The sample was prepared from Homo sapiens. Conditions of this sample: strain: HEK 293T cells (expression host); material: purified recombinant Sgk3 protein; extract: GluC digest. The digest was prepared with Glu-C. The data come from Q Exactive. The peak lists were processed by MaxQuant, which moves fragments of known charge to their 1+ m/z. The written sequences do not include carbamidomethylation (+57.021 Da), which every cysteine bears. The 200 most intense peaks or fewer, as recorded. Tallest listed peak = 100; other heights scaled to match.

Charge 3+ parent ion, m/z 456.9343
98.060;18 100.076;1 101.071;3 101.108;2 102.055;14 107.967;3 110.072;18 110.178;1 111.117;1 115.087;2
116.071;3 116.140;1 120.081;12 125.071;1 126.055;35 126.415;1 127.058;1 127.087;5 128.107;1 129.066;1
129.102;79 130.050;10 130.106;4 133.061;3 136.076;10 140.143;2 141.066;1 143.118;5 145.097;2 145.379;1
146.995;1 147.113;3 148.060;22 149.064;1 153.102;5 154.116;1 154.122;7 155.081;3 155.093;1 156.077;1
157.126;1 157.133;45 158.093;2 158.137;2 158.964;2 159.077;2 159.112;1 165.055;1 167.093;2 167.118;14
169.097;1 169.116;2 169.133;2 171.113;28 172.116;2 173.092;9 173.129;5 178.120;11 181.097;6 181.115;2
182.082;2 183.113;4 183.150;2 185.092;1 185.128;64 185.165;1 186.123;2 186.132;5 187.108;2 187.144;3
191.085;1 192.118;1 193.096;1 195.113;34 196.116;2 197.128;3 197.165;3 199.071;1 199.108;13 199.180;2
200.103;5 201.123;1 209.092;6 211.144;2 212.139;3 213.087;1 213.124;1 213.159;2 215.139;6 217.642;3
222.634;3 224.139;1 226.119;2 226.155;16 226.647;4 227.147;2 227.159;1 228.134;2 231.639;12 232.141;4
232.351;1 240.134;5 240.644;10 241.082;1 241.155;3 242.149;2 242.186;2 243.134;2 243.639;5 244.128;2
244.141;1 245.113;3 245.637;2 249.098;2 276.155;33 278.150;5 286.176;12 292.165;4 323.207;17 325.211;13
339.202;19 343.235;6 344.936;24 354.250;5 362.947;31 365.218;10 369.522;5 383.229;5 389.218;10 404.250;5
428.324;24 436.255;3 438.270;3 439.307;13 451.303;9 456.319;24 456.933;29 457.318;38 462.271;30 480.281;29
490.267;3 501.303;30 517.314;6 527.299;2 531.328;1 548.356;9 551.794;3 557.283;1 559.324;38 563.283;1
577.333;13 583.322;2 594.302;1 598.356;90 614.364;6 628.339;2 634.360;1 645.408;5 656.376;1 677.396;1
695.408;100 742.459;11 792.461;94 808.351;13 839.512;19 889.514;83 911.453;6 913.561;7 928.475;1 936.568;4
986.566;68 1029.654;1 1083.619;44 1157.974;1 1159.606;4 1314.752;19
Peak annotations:
101.108  imm K
102.055  imm E
130.050  y1-H2O
145.097  internal-AT-CO
148.060  y1
149.064  y1 13C
155.081  internal-AT-H2O
157.133  a2
158.137  a2 13C
167.118  b2-H2O
171.113  internal-TP-CO
172.116  internal-TP-CO 13C
173.092  internal-AT
181.097  internal-TP-H2O
185.128  b2
186.132  b2 13C
195.113  internal-PP
196.116  internal-PP 13C
199.108  internal-TP
226.155  internal-PK
227.159  internal-PK 13C
242.149  y4-H2O^2
276.155  y2
286.176  b3
292.165  internal-PPP
323.207  internal-PPK
339.202  y6-H2O^2
354.250  internal-PKK
365.218  b4-H2O
383.229  b4
389.218  internal-PPPP
404.250  y3
436.255  y8-H2O^2
451.303  internal-PPKK
456.933  p^3
462.271  b5-H2O
480.281  b5
501.303  y4
517.314  internal-PPPPK
548.356  internal-PPPKK
559.324  b6-H2O
577.333  b6
583.322  internal-PPPPPP
598.356  y5
614.364  internal-PPPPPK
645.408  internal-PPPPKK
656.376  b7-H2O
677.396  y6-H2O
695.408  y6
792.461  y7
889.514  y8
986.566  y9
1083.619  y10
Putative peptide: IATPPPPPPPKKE
Assignment confidence: very high, 99%
Calculated monoisotopic mass: 1367.7813 Da
Mass error: -0.2 ppm
Protein's organism: Homo sapiens
Residues the ladder does not order: I1-A2